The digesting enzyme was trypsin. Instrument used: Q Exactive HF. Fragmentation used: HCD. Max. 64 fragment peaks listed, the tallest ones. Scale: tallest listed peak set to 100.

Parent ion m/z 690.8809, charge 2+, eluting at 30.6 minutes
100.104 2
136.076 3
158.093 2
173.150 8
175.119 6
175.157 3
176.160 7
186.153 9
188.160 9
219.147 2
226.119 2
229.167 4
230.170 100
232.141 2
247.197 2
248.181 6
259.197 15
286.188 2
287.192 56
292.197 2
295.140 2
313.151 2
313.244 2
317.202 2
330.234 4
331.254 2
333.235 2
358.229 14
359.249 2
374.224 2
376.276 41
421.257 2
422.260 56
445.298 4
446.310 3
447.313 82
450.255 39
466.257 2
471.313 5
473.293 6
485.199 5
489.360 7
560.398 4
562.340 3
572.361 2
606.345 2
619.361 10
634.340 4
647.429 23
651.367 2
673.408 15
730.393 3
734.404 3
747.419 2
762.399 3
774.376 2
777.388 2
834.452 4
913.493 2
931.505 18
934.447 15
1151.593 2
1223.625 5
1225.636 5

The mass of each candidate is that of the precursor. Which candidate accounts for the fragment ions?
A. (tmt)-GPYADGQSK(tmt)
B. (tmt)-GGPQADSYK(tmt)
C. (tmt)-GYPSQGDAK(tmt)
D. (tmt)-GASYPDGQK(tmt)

C, which is (tmt)-GYPSQGDAK(tmt). Matches among the b and y ions: 3 for A, 2 for B, 13 for C and 3 for D.

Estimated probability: 99%
Fragment assignments:
imm Y: 136.08
intact tag: 230.17
a1: 259.20
b1: 287.19
internal PSQ-H2O: 295.14
internal PSQ: 313.15
y1-NH3: 359.25
y1: 376.28
a2: 422.26
y2: 447.31
b2: 450.26
y7++: 466.26
internal PSQGD: 485.20
y3: 562.34
a4: 606.35
y4: 619.36
b4: 634.34
y5-NH3: 730.39
a5: 734.40
y5: 747.42
b5: 762.40
y6: 834.45
y7-H2O: 913.49
y7: 931.51
b7: 934.45